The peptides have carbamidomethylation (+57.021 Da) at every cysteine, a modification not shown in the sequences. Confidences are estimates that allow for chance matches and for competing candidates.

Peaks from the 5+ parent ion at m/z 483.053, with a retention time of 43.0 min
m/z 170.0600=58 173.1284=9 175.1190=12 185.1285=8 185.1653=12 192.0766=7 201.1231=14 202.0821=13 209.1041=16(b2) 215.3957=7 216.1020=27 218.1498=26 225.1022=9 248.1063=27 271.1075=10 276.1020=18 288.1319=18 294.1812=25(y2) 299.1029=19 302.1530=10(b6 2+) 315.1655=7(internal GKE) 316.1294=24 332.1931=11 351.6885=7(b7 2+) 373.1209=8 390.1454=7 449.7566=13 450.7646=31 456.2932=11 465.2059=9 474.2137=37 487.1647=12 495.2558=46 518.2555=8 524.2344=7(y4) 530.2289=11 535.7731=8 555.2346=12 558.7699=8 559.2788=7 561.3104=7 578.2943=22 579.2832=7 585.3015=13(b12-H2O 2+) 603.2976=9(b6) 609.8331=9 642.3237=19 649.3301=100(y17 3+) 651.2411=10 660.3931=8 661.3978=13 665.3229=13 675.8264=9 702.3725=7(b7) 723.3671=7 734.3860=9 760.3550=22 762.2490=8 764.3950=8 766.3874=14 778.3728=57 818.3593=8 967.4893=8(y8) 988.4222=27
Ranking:
  AHGVTHVLTVN[Deamidated]GKEPAFKDDFK	65%
Precursor neutral mass: 2410.229 Da

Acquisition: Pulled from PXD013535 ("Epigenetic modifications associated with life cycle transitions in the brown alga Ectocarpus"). Material from Ectocarpus siliculosus was analysed. The sample: strain: Ec32; material: histones from isolated nuclei; extract: acid-extracted histones, SDS-PAGE gel band, protease digest. The protein sample was treated with trypsin for digestion. These are HCD spectra acquired on Q Exactive HF-X.